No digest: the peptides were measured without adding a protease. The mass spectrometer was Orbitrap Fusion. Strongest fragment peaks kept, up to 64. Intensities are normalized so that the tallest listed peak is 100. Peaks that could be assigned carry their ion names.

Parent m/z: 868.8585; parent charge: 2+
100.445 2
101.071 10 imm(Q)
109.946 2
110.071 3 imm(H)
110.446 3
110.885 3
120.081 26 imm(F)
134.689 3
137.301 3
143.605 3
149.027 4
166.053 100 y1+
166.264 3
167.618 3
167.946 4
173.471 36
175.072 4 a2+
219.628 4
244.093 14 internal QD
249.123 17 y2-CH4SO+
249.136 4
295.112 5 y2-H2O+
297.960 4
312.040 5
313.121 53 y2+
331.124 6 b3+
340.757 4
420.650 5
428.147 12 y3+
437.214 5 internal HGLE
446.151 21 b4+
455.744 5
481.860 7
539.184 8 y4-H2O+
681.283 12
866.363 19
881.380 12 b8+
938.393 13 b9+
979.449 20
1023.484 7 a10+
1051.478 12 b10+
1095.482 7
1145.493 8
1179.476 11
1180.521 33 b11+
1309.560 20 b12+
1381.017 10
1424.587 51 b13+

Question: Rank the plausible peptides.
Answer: DSQDLGQHGLEEDFM(+15.99)
Est. probability: 98%